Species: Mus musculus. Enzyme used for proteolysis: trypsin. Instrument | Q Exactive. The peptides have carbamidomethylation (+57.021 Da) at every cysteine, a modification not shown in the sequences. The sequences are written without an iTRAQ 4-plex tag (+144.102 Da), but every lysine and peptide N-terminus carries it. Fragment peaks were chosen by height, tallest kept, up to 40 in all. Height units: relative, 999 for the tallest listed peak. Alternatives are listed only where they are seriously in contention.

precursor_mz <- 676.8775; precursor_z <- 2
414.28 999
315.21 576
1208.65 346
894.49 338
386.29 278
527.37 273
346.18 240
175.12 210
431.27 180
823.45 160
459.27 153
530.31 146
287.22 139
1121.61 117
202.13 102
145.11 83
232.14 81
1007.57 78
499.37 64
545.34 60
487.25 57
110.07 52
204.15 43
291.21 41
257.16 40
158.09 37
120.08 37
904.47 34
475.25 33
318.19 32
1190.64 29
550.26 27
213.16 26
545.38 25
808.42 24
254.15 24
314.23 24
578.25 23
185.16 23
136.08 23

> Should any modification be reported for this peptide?
No modification to report.

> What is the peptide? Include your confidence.
SNIAFMGTLVR - 0.99

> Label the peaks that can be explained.
  120.08 F immonium
  145.11 tag ion
  158.09 y1-17
  175.12 y1
  204.15 a1
  232.14 b1
  257.16 y2-17
  318.19 a2
  346.18 b2
  431.27 a3
  459.27 b3
  530.31 b4
  545.34 y5
  808.42 b6
  823.45 y7
  894.49 y8
  1007.57 y9
  1121.61 y10

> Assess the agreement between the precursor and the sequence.
We calculate m/z 676.8775, so the error is 0.0 ppm.